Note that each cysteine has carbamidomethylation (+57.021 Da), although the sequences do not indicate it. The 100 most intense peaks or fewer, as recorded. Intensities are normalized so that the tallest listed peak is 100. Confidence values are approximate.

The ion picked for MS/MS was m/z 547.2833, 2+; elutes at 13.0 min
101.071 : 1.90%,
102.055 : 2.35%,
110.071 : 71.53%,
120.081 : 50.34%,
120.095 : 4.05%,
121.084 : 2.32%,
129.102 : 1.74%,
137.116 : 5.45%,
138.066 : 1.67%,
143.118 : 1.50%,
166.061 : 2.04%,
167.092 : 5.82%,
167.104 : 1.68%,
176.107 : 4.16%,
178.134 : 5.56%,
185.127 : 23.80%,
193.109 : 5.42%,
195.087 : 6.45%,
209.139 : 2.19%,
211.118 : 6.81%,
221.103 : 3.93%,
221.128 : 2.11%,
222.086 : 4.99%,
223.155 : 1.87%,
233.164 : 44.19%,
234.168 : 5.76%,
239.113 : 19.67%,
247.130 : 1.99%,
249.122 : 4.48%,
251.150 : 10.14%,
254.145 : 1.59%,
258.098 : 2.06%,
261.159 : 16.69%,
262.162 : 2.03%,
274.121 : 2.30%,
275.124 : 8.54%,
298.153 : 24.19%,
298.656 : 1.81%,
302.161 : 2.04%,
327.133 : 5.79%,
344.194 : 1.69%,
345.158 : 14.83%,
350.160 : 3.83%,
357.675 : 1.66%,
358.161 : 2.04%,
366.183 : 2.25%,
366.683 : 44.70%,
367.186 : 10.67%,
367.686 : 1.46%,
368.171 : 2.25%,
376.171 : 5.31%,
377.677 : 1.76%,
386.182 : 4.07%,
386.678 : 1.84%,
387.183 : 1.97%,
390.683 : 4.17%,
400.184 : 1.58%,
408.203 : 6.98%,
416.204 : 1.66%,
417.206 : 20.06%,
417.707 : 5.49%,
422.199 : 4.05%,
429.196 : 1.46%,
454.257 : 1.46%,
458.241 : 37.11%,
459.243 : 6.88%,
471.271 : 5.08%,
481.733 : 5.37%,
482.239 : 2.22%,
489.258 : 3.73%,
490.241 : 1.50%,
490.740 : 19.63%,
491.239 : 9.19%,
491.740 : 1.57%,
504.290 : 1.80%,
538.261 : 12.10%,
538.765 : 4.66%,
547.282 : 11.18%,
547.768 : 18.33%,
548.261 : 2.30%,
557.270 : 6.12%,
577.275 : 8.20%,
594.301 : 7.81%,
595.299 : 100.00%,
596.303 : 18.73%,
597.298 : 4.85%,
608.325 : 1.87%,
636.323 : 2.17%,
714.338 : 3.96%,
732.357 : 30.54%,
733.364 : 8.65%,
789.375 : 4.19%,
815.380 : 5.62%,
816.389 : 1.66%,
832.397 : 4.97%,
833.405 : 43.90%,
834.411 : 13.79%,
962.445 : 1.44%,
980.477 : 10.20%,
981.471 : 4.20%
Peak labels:
| m/z | ion |
|---|---|
| 185.127 | y1 |
| 345.158 | y2 |
| 458.241 | y3 |
| 595.299 | y4 |
| 298.153 | y4(2+) |
| 732.357 | y5 |
| 366.683 | y5(2+) |
| 833.405 | y6 |
| 417.206 | y6(2+) |
| 980.477 | y7 |
| 490.740 | y7(2+) |
| 261.159 | b2 |
| 636.323 | b5 |
| 408.203 | y6-H2O(2+) |
| 481.733 | y7-H2O(2+) |
| 344.194 | b3-H2O |
| 233.164 | a2 |
| 608.325 | a5 |
| 547.282 | precursor(2+) |
| 211.118 | internal-TH-CO |
| 221.103 | internal-TH-H2O |
| 221.128 | internal-FT-CO |
| 223.155 | internal-HL-CO |
| 239.113 | internal-TH |
| 247.130 | internal-HH-CO |
| 249.122 | internal-FT |
| 251.150 | internal-HL |
| 274.121 | internal-LC |
| 275.124 | internal-HH |
| 358.161 | internal-THH-H2O |
| 368.171 | internal-FTH-H2O |
| 376.171 | internal-THH |
| 386.182 | internal-FTH |
| 489.258 | internal-THHL |
| 110.071 | imm. H |
| 120.081 | imm. F |
| 121.084 | imm. F isotope |
| 234.168 | a2 isotope |
| 262.162 | b2 isotope |
| 298.656 | y4(2+) isotope |
| 367.186 | y5(2+) isotope |
| 367.686 | y5(2+) 2nd isotope |
| 387.183 | internal-FTH isotope |
| 417.707 | y6(2+) isotope |
| 459.243 | y3 isotope |
| 482.239 | y7-H2O(2+) isotope |
| 491.239 | y7(2+) isotope |
| 491.740 | y7(2+) 2nd isotope |
| 596.303 | y4 isotope |
| 733.364 | y5 isotope |
| 834.411 | y6 isotope |
Candidates, best first:
  IFTHHLCR(+10) (confidence 99%)
Elemental formula: C42[13C]6H74N12[15N]4O11S
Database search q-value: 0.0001
Protein: Myb-binding protein 1A (MYBBP1A, Q9BQG0)
Protein positions: 878-885

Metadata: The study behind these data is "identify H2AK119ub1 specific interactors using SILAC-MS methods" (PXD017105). The sample is from Homo sapiens. Sample conditions: strain: HEK293T; material: nuclear extract pull-down; extract: mononucleosome pull-down, in-gel digest; bait: H2AK119ub1 mononucleosome and unmodified H2A mononucleosome mixed. Enzyme: trypsin. Acquisition details: instrument Q Exactive, fragmentation HCD.